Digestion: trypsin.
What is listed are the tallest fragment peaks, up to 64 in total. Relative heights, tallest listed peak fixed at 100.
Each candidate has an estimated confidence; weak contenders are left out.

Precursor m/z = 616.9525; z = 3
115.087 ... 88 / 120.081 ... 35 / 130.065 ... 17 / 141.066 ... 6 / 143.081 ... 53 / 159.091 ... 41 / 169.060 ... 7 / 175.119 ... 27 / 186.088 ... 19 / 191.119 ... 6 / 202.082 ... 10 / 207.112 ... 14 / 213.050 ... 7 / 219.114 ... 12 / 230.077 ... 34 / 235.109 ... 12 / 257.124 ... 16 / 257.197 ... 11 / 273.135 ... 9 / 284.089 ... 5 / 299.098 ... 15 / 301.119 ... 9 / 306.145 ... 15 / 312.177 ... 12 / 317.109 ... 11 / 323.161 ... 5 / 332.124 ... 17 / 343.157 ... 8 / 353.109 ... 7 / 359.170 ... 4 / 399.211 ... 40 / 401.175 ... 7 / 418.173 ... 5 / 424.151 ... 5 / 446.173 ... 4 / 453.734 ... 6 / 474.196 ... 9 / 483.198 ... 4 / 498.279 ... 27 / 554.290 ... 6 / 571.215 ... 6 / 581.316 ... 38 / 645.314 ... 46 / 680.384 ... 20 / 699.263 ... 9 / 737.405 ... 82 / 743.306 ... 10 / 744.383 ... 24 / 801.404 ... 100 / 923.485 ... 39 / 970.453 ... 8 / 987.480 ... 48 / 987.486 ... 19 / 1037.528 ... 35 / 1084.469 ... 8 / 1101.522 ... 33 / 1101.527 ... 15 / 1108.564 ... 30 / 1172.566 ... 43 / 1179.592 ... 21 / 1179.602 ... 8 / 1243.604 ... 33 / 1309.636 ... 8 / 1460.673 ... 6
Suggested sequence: AANDSFAANWGVM[Oxidation]VSHR (0.99)
Mods: oxidation on M13
Formula: C79H117N25O25S
Theoretical neutral mass: 1847.8373 Da
Error: -0.9 ppm
Cleavages seen: 13 of 16
Stretches of unproven order: D4-F6
Ions assigned: a_2 115.087; Imm-F 120.081; b_2 143.081; Imm-W 159.091; y_1 175.119; internal-AN 186.088; internal-FA-CO 191.119; internal-ND-CO 202.082; internal-SF-CO 207.112; internal-FA 219.114; internal-ND 230.077; internal-SF 235.109; b_3 257.124; internal-NDS-H2O 299.098; internal-SFA 306.145; y_2 312.177; internal-NDS 317.109; y_5++ 323.161; y_3 399.211; y_4 498.279; y_5-CH4SO 581.316; y_5 645.314; y_6-CH4SO 680.384; y_7-CH4SO 737.405; y_6 744.383; y_7 801.404; y_8-CH4SO 923.485; y_8-NH3 970.453; y_8 987.480; y_9-CH4SO 1037.528; y_9 1101.527; y_10-CH4SO 1108.564; y_10 1172.566; y_11-CH4SO 1179.602; y_11 1243.604; y_13-NH3 1460.673